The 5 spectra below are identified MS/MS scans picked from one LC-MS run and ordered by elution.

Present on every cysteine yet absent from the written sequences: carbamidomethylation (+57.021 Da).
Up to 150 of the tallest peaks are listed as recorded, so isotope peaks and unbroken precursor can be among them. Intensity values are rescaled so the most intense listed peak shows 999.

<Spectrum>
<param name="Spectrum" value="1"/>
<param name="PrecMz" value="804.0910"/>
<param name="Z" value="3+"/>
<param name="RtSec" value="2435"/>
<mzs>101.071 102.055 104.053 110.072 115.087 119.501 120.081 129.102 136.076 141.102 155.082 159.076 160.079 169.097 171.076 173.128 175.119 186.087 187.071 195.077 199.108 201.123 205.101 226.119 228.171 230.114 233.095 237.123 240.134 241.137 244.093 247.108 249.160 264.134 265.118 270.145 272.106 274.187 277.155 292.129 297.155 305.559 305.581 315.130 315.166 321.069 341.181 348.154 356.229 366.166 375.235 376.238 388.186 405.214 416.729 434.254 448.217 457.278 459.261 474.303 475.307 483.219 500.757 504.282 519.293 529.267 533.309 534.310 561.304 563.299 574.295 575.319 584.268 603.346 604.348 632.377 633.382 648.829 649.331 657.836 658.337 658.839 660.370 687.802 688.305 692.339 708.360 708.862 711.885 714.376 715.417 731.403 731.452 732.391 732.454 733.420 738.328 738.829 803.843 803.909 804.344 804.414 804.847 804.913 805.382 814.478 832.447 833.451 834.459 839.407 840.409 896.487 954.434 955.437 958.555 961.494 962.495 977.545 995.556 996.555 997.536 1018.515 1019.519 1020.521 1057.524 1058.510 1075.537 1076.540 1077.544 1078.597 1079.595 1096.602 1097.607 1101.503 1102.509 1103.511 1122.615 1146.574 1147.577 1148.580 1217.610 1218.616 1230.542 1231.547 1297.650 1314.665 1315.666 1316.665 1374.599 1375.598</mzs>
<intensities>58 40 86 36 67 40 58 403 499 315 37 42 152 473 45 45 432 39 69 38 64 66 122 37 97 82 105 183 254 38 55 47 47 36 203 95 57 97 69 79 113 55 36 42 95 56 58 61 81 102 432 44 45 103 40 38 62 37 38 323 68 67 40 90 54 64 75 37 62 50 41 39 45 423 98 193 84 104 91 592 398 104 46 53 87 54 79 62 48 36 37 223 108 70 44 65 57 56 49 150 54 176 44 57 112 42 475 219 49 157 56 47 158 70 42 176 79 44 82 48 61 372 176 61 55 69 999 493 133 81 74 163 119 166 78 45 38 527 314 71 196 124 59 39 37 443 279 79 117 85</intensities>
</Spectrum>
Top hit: VKQYLVTYTPAAGGETQEVTVR (high, 99%)
Modifications: none
Residues the ladder does not order: V1-K2, T7-Y8
Ions assigned: 1075.54: y10, 657.84: y13²⁺, 1146.57: y11, 136.08: Y immonium, 1076.54: y10 M+1, 832.45: y7, 169.10: internal PA, 1314.67: y13, 175.12: y1, 375.24: y3, 603.35: y5, 658.34: y13²⁺ M+1, 1018.52: y9, 474.30: y4, 141.10: internal PA-CO, 1147.58: y11 M+1, 1315.67: y13 M+1, 240.13: internal PAA, 731.40: y6, 833.45: y7 M+1, 265.12: internal TY, 1217.61: y12, 632.38: b5, 237.12: internal TY-CO, 961.49: y8, 1019.52: y9 M+1, 1096.60: b9, 1077.54: y10 M+2, 1218.62: y12 M+1, 1097.61: b9 M+1, 297.16: internal PAAG, 731.45: b6, 658.84: y13²⁺ M+2, 648.83: y13-H2O²⁺, 405.21: internal QYL, 366.17: internal TYT, 604.35: y5 M+1, 274.19: y2, 228.17: b2, 270.15: internal TPA, 649.33: y13-H2O²⁺ M+1, 504.28: internal QYLV, 633.38: b5 M+1, 995.56: b8, 230.11: internal TQ, 1078.60: b9-H2O, 356.23: b3, 708.36: y14²⁺, 1316.67: y13 M+2, 292.13: internal QY, 962.50: y8 M+1, 533.31: internal KQYL, 1079.60: b9-H2O M+1, 1148.58: y11 M+2, 1058.51: y10-NH3, 187.07: internal GE, 277.16: internal YL, 475.31: y4 M+1, 483.22: internal PAAGGE, 201.12: internal VT, 529.27: y10-H2O²⁺, 199.11: internal TP, 708.86: y14²⁺ M+1, 348.15: internal TYT-H2O, 1020.52: y9 M+2, 341.18: internal TPAA, 101.07: Q immonium, 1057.52: y10-H2O, 244.09: internal GGE, 519.29: b4, 834.46: y7 M+2, 996.56: b8 M+1, 249.16: internal YL-CO, 247.11: internal TY-H2O, 173.13: internal VT-CO, 376.24: y3 M+1, 732.45: b6 M+1, 977.55: b8-H2O, 159.08: internal GE-CO, 315.13: internal AGGE, 814.48: b7-H2O, 500.76: y9-H2O²⁺, 102.06: E immonium, 416.73: y7²⁺, 186.09: internal AGG, 241.14: internal PAA M+1, 457.28: y4-NH3, 534.31: internal KQYL M+1, 714.38: y6-NH3, 264.13: internal QY-CO

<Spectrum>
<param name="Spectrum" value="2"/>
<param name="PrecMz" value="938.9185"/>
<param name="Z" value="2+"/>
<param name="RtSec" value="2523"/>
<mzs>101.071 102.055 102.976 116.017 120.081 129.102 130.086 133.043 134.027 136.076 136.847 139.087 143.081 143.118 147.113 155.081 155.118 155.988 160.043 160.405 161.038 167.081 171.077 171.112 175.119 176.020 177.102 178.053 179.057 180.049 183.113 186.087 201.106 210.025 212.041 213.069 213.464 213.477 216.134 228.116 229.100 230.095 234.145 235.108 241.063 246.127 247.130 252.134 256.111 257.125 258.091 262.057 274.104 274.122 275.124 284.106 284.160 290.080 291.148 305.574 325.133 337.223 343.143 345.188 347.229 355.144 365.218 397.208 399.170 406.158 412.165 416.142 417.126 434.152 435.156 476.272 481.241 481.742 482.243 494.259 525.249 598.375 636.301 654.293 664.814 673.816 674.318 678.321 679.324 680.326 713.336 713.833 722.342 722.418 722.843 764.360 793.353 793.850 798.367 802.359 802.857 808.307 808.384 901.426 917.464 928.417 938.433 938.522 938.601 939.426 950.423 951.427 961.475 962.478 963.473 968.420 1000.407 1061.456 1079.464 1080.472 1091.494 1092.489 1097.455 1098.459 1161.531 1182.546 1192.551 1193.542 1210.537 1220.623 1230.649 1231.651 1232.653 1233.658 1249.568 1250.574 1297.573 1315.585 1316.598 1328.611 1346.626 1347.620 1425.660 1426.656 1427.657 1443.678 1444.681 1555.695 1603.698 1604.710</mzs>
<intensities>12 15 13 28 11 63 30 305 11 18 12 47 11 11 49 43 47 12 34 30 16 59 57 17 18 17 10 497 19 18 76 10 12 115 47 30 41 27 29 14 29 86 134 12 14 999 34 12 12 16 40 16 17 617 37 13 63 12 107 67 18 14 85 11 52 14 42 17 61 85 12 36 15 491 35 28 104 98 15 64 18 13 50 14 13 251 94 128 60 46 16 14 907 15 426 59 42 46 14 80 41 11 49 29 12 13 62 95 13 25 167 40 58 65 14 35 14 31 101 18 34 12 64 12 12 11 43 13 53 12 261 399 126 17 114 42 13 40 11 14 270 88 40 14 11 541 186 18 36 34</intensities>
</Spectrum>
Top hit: CICPPGLEGEQCELSK (high, 99%)
Modifications: only the fixed ones
Residues the ladder does not order: C1-I2, G9-E10
Ions assigned: 246.13: a2, 722.34: y13²⁺, 274.12: b2, 1443.68: y13, 434.15: b3, 722.84: y13²⁺ M+1, 133.04: a1, 1346.63: y12, 673.82: y12²⁺, 1444.68: y13 M+1, 950.42: y8, 234.15: y2, 1249.57: y11, 1079.46: y9, 674.32: y12²⁺ M+1, 1347.62: y12 M+1, 230.10: internal CP-CO, 406.16: a3, 802.36: y14²⁺, 494.26: internal PPGLE, 129.10: y1-H2O, 764.36: y6, 347.23: y3, 636.30: y5, 147.11: y1, 793.85: y14-NH3²⁺, 155.08: internal PG, 1192.55: y10, 793.35: y14-H2O²⁺, 365.22: internal PPGL, 1250.57: y11 M+1, 802.86: y14²⁺ M+1, 951.43: y8 M+1, 1425.66: y13-H2O, 258.09: internal CP, 275.12: b2 M+1, 416.14: b3-H2O, 1603.70: y14, 435.16: b3 M+1, 247.13: a2 M+1, 1604.71: y14 M+1, 1061.46: y9-H2O, 130.09: y1-NH3, 216.13: y2-H2O, 476.27: y4, 1080.47: y9 M+1, 397.21: internal PGLE, 171.11: internal GL, 713.34: y13-H2O²⁺, 102.06: E immonium, 1426.66: y13-H2O M+1, 713.83: y13-H2O²⁺ M+1, 798.37: b7, 1328.61: y12-H2O, 355.14: internal CPP, 664.81: y12-H2O²⁺, 1193.54: y10 M+1, 252.13: internal PPG, 290.08: internal CE, 412.17: internal CPPG, 101.07: Q immonium, 256.11: b2-H2O, 143.12: internal GL-CO, 1427.66: y13-H2O M+2

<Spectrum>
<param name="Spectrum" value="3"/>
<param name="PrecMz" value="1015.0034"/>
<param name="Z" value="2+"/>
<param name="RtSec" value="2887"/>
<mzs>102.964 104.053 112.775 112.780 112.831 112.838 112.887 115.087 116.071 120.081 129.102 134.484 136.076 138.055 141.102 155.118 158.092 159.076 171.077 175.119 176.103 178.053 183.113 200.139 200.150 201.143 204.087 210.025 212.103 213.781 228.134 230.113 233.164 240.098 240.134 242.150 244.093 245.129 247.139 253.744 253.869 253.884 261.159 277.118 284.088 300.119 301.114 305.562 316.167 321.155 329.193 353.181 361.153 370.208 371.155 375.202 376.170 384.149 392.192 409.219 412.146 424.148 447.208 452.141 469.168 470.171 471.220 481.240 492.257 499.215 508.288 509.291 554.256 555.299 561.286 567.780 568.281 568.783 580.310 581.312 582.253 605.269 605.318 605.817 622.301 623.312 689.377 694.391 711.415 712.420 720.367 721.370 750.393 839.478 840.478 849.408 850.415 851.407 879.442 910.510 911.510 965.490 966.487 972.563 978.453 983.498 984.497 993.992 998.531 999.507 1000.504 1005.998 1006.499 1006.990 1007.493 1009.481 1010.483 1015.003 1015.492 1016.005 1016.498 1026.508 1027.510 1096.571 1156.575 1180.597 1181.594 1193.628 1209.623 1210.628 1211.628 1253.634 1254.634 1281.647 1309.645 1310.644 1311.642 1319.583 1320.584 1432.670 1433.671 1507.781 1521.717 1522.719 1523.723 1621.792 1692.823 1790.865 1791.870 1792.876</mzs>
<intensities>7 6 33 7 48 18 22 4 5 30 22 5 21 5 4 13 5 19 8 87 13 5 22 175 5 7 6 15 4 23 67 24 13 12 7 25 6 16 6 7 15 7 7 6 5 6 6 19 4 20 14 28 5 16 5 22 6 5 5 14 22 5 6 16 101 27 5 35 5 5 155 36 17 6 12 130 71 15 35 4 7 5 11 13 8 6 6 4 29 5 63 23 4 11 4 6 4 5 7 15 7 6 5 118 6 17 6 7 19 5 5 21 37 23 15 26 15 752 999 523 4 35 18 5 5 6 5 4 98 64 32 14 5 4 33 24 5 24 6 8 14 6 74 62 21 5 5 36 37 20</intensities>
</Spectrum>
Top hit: [-17.0265]-QQLQVISDREEPDVAYR (high, 99%)
Modifications: cyclisation to pyroglutamate on the N-terminus
Residues the ladder does not order: Q1-Q2, I6-D8, A15-Y16
Ions assigned: 1015.49: prec²⁺ M+1, 1015.00: prec²⁺, 1016.01: prec²⁺ M+2, 508.29: y4, 567.78: y9²⁺, 175.12: y1, 1521.72: b13, 568.28: y9²⁺ M+1, 720.37: y6, 1522.72: b13 M+1, 1006.50: prec-H2O²⁺ M+1, 509.29: y4 M+1, 580.31: b5, 481.24: b4, 1309.65: b11, 353.18: b3, 1310.64: b11 M+1, 1319.58: y11-NH3, 1006.99: prec-H2O²⁺ M+2, 721.37: y6 M+1, 1006.00: prec-H2O²⁺, 1523.72: b13 M+2, 136.08: Y immonium, 321.16: y2-NH3, 370.21: internal QLQ, 1007.49: prec-H2O²⁺ M+3, 568.78: y9²⁺ M+2, 409.22: y3, 240.10: b2, 1432.67: y12-NH3, 1320.58: y11-NH3 M+1, 1180.60: b10, 978.45: y8, 849.41: y7, 623.31: y5, 1311.64: b11 M+2, 392.19: y3-NH3, 158.09: y1-NH3, 851.41: y7 M+2, 1181.59: b10 M+1, 1281.65: a11, 1016.50: prec²⁺ M+3, 581.31: b5 M+1, 850.42: y7 M+1, 212.10: a2

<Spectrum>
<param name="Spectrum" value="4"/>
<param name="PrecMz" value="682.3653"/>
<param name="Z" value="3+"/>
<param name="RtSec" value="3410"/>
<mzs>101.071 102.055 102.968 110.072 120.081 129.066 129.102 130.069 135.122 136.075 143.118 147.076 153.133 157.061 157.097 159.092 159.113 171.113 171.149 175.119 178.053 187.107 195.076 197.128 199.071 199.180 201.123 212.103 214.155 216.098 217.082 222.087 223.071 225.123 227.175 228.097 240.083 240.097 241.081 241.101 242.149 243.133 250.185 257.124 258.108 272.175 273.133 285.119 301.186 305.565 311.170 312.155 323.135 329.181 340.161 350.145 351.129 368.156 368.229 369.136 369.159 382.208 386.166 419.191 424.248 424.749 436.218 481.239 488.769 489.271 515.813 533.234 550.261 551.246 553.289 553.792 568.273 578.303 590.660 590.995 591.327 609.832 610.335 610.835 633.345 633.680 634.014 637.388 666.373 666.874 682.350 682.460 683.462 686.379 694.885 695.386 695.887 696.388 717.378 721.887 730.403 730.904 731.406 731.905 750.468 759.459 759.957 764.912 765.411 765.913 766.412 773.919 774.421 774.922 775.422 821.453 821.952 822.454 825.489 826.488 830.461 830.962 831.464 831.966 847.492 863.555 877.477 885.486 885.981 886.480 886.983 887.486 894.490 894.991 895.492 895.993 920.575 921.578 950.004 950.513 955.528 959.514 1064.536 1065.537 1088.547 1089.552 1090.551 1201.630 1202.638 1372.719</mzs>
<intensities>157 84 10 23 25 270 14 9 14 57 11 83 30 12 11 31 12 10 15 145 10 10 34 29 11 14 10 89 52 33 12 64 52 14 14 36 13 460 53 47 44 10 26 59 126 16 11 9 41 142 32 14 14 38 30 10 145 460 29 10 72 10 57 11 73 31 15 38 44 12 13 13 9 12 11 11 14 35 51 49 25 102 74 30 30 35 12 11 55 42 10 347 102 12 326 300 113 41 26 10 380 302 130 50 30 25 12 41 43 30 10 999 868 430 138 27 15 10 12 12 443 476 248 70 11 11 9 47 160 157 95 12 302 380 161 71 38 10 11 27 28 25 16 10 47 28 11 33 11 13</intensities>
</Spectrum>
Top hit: EQQLSAGIIEELRQFQR (high, 99%)
Modifications: none
Residues the ladder does not order: E1-Q2, L12-R13, Q14-Q16
Ions assigned: 773.92: y13²⁺, 774.42: y13²⁺ M+1, 830.96: y14²⁺ M+1, 240.10: b2-H2O, 368.16: b3-H2O, 830.46: y14²⁺, 774.92: y13²⁺ M+2, 730.40: y12²⁺, 894.99: y15²⁺ M+1, 694.89: y11²⁺, 730.90: y12²⁺ M+1, 894.49: y15²⁺, 695.39: y11²⁺ M+1, 129.07: internal AG, 831.46: y14²⁺ M+2, 895.49: y15²⁺ M+2, 885.98: y15-NH3²⁺, 101.07: Q immonium, 886.48: y15-NH3²⁺ M+1, 175.12: y1, 775.42: y13²⁺ M+3, 731.41: y12²⁺ M+2, 258.11: b2, 695.89: y11²⁺ M+2, 609.83: y9²⁺, 886.98: y15-NH3²⁺ M+2, 102.06: a1, 610.34: y9²⁺ M+1, 424.25: y6²⁺, 369.16: b3-H2O M+1, 895.99: y15²⁺ M+3, 831.97: y14²⁺ M+3, 257.12: internal QQ, 386.17: b3, 666.37: y10²⁺, 241.08: b2-NH3, 214.16: internal QL-CO, 731.91: y12²⁺ M+3, 1088.55: y8-NH3, 885.49: y15-H2O²⁺, 241.10: b2-H2O M+1, 242.15: internal QL, 488.77: y7²⁺, 765.41: y13-NH3²⁺, 666.87: y10²⁺ M+1, 764.91: y13-H2O²⁺, 696.39: y11²⁺ M+3, 481.24: b4-H2O, 329.18: internal QLS, 578.30: y4, 1201.63: y9-NH3, 216.10: internal SAG, 311.17: internal QLS-H2O, 424.75: y6²⁺ M+1, 610.84: y9²⁺ M+2, 765.91: y13-NH3²⁺ M+1, 1089.55: y8-NH3 M+1, 821.45: y14-H2O²⁺, 717.38: y5-NH3, 120.08: F immonium, 821.95: y14-H2O²⁺ M+1, 568.27: b5-H2O, 227.18: internal II, 225.12: internal IE-H2O, 199.18: internal II-CO, 489.27: y7²⁺ M+1, 887.49: y15-NH3²⁺ M+3, 950.00: y16-NH3²⁺, 143.12: internal GI-CO, 553.79: y8²⁺ M+1, 847.49: y6, 1202.64: y9-NH3 M+1, 1090.55: y8-NH3 M+2, 553.29: y8²⁺, 822.45: y14-H2O²⁺ M+2, 721.89: y12-NH3²⁺, 766.41: y13-NH3²⁺ M+2, 201.12: internal LS, 369.14: b3-NH3, 243.13: internal IE, 171.11: internal GI, 130.07: internal AG M+1

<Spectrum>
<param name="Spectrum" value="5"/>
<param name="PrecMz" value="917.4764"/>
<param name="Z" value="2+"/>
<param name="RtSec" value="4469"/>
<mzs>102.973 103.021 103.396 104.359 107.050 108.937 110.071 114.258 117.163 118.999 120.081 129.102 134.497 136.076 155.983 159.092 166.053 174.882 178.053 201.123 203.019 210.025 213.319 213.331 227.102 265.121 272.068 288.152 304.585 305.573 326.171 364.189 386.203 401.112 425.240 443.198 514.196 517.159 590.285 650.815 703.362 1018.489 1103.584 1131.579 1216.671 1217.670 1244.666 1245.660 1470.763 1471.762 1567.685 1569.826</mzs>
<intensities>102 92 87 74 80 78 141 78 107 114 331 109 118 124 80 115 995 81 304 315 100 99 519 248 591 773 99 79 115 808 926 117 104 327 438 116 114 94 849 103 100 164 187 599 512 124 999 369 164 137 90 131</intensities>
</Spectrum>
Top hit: RGNDDLLFSIIPEVVM[+15.9949] (fairly high, 90%)
Modifications: oxidation on M16
Residues the ladder does not order: R1-D4, D5-S9, P12-E13
Ions assigned: 1244.67: b11, 166.05: y1, 326.17: internal PEV, 590.29: y5, 265.12: y2, 1131.58: b10, 227.10: internal PE, 1216.67: a11, 425.24: internal PEVV, 1245.66: b11 M+1, 120.08: F immonium, 201.12: y2-CH4SO, 1103.58: a10, 1018.49: b9, 1470.76: b13, 1471.76: b13 M+1, 1569.83: b14, 1217.67: a11 M+1, 364.19: y3, 443.20: b4, 703.36: y6

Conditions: The sample is from Mus musculus. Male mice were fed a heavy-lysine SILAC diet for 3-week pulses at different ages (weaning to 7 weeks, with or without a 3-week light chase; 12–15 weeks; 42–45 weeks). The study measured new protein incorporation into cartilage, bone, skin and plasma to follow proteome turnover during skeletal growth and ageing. Conditions of this sample: treatment: pulsed SILAC heavy lysine diet. Peptides were generated by digestion with trypsin. Fragment ions were generated by HCD.